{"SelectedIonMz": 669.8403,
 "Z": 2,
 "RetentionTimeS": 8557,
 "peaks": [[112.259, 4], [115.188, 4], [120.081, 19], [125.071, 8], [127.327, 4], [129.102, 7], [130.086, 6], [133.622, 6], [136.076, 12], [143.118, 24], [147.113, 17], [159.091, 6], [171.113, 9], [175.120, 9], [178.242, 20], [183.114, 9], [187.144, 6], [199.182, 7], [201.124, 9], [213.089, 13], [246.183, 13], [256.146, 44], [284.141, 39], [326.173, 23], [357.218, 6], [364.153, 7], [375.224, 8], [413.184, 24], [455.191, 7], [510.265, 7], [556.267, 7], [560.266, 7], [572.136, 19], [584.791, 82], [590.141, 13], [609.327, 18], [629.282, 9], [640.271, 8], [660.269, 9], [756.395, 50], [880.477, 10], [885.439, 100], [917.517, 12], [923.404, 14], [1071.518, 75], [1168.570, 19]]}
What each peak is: y1 +K at 147.113; y2 +V at 246.183; y3 +E at 375.224; y5 +SF at 609.327; y6 +F at 756.395; y7 +E at 885.439; y8 +W at 1071.518; y9 +P at 1168.570; y9(2+) at 584.791; b2 +GL at 171.113; y1-H2O at 129.102; y1-NH3 at 130.086; y3-H2O at 357.218; a2 at 143.118; internal-PW-CO at 256.146; internal-PW at 284.141; internal-EFS at 364.153; internal-PWE at 413.184; imm F at 120.081; imm W at 159.091
ID: GLPWEFSFEVK (99%)
Modified residues: none; Chemical formula: C66H91N13O17; Calculated mass: 1337.6656 Da; Backbone bonds with an ion: 8 of 10; Protein match: Moesin/ezrin/radixin homolog 1 (frm-1, G5EEG8)

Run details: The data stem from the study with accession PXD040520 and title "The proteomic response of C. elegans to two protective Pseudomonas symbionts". The origin of the sample is Caenorhabditis elegans. The study asks how two protective Pseudomonas isolates from the natural C. elegans microbiota change the host proteome. Wild-type worms were raised on peptone-free medium plates with lawns of P. lurida MYb11, P. fluorescens MYb115 or the control E. coli OP50, and were harvested as young adults, with four biological replicates per diet. Recorded for this sample: material: whole body; genotype: wild type; treatment: Escherichia coli OP50 (control); time: 12 h post L4 (young adult); medium: peptone-free medium plates. The protein sample was treated with trypsin for digestion. Instrument: Orbitrap Fusion Lumos; fragmentation: HCD.